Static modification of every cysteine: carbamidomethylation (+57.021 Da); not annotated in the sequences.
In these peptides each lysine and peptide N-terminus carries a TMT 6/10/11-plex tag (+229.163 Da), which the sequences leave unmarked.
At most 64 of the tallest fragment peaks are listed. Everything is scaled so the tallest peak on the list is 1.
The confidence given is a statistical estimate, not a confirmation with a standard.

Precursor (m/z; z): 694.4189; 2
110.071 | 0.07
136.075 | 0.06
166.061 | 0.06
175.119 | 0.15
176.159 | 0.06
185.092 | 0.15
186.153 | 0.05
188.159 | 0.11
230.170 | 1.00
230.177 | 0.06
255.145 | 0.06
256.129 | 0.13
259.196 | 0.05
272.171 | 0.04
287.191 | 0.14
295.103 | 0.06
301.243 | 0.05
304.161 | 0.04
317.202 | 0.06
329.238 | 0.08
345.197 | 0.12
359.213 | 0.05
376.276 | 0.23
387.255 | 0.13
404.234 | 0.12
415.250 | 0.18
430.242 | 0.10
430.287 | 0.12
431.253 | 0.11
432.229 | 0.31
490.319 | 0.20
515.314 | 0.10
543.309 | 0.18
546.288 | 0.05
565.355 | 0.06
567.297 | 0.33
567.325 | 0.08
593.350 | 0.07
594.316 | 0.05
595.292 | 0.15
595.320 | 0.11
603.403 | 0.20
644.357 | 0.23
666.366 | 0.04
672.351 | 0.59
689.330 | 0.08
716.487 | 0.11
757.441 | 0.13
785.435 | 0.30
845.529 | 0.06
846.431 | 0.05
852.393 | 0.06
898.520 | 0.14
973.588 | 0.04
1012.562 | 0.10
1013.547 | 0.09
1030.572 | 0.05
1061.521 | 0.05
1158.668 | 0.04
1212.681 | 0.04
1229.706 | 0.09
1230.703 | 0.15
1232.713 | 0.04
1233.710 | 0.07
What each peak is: 376.28 [y1 +K]; 490.32 [y2 +N]; 603.40 [y3 +L]; 716.49 [y4 +I]; 845.53 [y5 +E]; 973.59 [y6 +Q]; 287.19 [b1 +G]; 415.25 [b2 +Q]; 543.31 [b3 +Q]; 672.35 [b4 +E]; 785.44 [b5 +I]; 898.52 [b6 +L]; 1012.56 [b7 +N]; 259.20 [a1]; 387.26 [a2]; 515.31 [a3]; 644.36 [a4]; 757.44 [a5]; 230.17 [whole tag]
Top candidate: GQQEILNK
Posterior probability: 99%
Precursor error: -0.3 ppm
Cleavages seen: 7 of 7
Measured neutral mass: 1386.823 Da

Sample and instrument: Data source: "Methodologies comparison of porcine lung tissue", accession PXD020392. Sample from Sus scrofa domesticus. Sample details: material: lung tissue; tmt mix: control and hydrogen sulfide inhalation lung samples; fraction: fraction 4. Digestion of the proteins employed trypsin. Acquisition: HCD on Orbitrap Fusion Lumos.